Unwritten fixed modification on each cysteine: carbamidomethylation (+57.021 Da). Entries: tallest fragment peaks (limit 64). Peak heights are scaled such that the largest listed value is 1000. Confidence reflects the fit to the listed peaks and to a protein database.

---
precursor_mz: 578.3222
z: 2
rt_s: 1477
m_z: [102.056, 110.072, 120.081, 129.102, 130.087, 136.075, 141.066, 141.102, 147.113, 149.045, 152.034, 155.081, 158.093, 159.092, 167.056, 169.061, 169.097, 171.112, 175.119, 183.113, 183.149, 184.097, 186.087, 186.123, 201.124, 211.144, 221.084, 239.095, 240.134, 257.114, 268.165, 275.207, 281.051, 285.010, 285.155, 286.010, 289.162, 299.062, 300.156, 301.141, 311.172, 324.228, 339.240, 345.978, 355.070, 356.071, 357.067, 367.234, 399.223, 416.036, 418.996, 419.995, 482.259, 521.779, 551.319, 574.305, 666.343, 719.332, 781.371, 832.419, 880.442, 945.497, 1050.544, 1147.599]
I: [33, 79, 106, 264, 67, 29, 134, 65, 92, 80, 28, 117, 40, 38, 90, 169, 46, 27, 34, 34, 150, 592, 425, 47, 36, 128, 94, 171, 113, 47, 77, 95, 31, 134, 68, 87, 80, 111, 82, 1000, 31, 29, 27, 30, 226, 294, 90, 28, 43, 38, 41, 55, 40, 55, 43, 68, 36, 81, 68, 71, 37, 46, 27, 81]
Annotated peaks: y1 (175.119), y2 (289.162), y5 (719.332), y6 (832.419), y7 (945.497), y8^2 (521.779), b2 (211.144), b3 (324.228), y1-NH3 (158.093), b8-H2O^2 (482.259), a2 (183.149)
Sequence: LPLLSK(succ)DNR (prob. 90%)
Formula: C50H86N14O17 | Precursor mass error: +0.3 ppm | Explained intensity: 11% | Bond coverage: 6 of 8 | Species: Mus musculus | Observed mass: 1154.630 Da | Residues the ladder does not order: S5-D7

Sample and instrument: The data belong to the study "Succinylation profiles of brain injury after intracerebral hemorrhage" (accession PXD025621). The sample was obtained from Mus musculus. Experimental condition: strain: C57BL/6; material: brain tissue; treatment: sham (saline injection); time: 3 days after surgery; extract: succinyllysine-enriched peptides. Proteins were cut into peptides with trypsin. How were the spectra acquired? On Q Exactive HF, using HCD.